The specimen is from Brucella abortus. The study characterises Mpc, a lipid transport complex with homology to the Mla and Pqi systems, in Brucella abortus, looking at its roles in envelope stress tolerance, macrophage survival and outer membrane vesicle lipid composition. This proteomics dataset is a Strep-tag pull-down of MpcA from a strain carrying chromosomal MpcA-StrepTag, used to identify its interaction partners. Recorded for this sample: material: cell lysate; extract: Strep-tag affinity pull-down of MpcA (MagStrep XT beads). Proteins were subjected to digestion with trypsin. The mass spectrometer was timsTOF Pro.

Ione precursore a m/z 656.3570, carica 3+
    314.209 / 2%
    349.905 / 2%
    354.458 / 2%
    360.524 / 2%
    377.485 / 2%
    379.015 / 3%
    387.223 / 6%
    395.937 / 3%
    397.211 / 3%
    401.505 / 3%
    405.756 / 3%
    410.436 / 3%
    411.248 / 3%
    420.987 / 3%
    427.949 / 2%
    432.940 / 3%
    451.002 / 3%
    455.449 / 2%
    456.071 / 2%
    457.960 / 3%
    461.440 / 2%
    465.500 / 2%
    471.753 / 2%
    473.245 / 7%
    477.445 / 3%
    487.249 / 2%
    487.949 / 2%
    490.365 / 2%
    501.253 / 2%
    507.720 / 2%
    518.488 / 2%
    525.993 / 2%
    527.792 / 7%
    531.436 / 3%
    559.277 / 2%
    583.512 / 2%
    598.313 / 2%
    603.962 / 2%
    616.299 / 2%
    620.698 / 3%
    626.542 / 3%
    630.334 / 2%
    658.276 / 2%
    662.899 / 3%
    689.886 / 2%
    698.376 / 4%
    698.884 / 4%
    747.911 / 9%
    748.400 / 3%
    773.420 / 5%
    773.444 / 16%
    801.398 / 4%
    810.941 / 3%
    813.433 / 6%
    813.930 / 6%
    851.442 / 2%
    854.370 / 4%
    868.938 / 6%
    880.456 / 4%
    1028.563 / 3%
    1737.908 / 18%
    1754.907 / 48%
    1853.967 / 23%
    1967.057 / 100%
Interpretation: IVEMVHEDLKPSDILTK
Confidence: strong
Molecular formula: C87H147N21O28S
Matched intensity: 61%
Backbone bonds with an ion: 6 of 16
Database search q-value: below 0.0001
Neutral mass: 1966.049 Da
Order not fixed by the main ion series: H6-K10, P11-K17
Peak assignments: a(3) 314.21, y(7)(2+) 387.22, b(4) 473.25, y(12)(2+) 698.38, y(12)(2+) 13C 698.88, y(13)(2+) 747.91, y(7) 773.44, y(14)(2+) 813.43, y(14)(2+) 13C 813.93, b(15)-H2O(2+) 851.44, y(15)-H2O(2+) 868.94, y(15) 1754.91, y(16) 1853.97, p 1967.06